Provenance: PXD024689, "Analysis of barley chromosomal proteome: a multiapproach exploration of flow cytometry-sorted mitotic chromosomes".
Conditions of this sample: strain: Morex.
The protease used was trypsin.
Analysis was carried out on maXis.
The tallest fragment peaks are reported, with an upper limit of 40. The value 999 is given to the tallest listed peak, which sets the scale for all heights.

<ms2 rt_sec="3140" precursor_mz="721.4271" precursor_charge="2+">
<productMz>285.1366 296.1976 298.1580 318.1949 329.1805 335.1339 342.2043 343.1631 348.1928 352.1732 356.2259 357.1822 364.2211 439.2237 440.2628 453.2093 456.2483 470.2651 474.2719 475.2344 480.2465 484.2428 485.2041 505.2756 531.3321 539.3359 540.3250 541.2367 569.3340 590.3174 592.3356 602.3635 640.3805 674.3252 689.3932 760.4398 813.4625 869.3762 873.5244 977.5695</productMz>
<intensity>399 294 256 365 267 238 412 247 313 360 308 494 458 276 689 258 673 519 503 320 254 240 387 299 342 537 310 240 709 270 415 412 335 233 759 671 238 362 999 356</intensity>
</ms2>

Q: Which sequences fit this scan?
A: IDLQVLASKLEGR - very strong, 99%

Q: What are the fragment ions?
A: {"b3": 342.20, "int. DLQ": 357.18, "int. DLQV": 456.25, "b4": 470.27, "y4": 474.27, "b5": 569.33, "y5": 602.36, "y6": 689.39, "y7": 760.44, "y8": 873.52}

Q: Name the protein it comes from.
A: Transcription elongation factor SPT5 (LOC123410926, A0A8I6Z0N7), residues 321 to 333.

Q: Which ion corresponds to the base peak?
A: m/z: 873.5244 | Ion: y8 | Description: the last 8 residues (LASKLEGR), charge 1+

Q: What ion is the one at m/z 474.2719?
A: The ion observed at m/z 474.2719 is y4. It represents the last 4 residues (LEGR), charge 1+.

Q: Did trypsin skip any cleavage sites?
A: 1 left uncut: after K9.